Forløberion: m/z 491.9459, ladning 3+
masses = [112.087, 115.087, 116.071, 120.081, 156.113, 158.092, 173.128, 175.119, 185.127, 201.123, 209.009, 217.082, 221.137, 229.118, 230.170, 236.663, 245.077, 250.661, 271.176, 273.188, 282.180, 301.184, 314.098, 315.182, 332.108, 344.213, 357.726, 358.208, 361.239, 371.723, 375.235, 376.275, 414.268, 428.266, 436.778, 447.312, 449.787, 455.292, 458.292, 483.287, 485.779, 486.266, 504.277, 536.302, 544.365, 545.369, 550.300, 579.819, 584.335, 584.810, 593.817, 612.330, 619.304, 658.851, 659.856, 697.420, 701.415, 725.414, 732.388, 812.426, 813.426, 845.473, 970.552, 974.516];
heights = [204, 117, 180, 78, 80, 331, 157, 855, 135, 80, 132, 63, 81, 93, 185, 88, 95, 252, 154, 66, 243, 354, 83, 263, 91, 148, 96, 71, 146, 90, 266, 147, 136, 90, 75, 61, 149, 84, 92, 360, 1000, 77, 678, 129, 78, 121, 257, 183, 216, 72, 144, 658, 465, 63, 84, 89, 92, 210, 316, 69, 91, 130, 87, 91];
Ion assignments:
y1 +R	175.12
y3 +SL	375.24
y4 +E	504.28
y5 +D	619.30
y6 +L	732.39
y7 +I	845.47
y8 +E	974.52
b1 +(+229.16)-N	344.21
b2++ +R	250.66
b3++ +E	315.18
b4++ +I	371.72
b5++ +L	428.27
b6 +D	970.55
b6++	485.78
b7++ +E	550.30
b8++ +S	593.82
y1-NH3	158.09
y2-NH3	271.18
y3-NH3	358.21
b2-NH3	483.29
b3-NH3	612.33
b4-NH3	725.41
b8-H2O++	584.81
parent-NH3+++	486.27
int SL-CO	173.13
int SL	201.12
int ES	217.08
int LD	229.12
int DE	245.08
int DES-H2O	314.10
int DES	332.11
imm(R-NH3)	112.09
cleaved tag	230.17
ID: (+229.16)-NREILDESLR
Posterior probability: 99%
PTMs: a TMT 6/10/11-plex tag on the N-terminus; Calculated monoisotopic mass: 1472.8150 Da; Error: +0.6 ppm; Matched intensity: 68%; From protein: Programmed cell death 6-interacting protein (PDCD6IP, Q8WUM4); Residues: 447-456; Measured neutral mass: 1472.816 Da; Stretches of unproven order: none

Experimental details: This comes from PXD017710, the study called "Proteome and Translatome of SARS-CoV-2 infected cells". organism=Homo sapiens. The sample: run type: fraction series; material: cells; fraction: 2. The enzyme used for digestion was trypsin. Setup: Q Exactive HF, HCD.